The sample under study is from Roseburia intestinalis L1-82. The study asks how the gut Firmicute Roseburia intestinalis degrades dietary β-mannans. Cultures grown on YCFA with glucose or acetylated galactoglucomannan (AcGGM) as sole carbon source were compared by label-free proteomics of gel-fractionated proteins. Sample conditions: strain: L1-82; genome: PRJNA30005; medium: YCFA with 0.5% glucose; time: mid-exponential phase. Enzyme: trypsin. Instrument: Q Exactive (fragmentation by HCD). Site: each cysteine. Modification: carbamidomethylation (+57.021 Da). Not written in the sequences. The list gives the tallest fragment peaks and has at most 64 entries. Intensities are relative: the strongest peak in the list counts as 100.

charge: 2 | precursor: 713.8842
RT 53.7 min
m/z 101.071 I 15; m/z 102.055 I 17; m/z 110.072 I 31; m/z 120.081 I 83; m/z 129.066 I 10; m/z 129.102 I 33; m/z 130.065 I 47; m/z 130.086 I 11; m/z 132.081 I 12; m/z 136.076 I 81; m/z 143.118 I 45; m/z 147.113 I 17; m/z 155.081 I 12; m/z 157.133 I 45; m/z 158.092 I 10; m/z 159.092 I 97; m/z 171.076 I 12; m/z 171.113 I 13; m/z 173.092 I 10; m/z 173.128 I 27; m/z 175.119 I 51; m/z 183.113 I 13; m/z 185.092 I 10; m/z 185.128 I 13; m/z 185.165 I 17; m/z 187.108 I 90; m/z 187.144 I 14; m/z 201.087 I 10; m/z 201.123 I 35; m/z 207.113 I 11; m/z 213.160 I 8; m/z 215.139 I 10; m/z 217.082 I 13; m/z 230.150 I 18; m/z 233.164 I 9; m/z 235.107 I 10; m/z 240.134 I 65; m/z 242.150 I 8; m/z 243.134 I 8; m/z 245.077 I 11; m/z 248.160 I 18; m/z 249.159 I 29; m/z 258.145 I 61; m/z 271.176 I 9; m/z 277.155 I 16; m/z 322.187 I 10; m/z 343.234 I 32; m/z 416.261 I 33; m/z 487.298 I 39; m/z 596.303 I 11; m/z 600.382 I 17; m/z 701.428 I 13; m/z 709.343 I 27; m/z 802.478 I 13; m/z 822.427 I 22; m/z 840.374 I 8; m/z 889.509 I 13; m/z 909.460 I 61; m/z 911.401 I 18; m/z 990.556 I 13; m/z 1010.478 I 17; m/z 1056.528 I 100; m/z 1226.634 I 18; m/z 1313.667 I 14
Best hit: ISGIFSINCIFR
Confidence: confident
Calculated monoisotopic mass: 1425.7439 Da | Matched intensity: 37% | Bond coverage: 9 of 11 | Organism: Roseburia intestinalis | Measured neutral mass: 1425.754 Da | Residues whose order the peaks leave open: N8-I10
Assigned peaks: 120.081 -> imm F | 158.092 -> y1-NH3 | 173.128 -> a2 | 175.119 -> y1 | 183.113 -> b2-H2O | 201.123 -> b2 | 230.150 -> a3 | 240.134 -> b3-H2O | 258.145 -> b3 | 322.187 -> y2 | 709.343 -> y5 | 822.427 -> y6 | 909.460 -> y7 | 1056.528 -> y8 | 1226.634 -> y10 | 1313.667 -> y11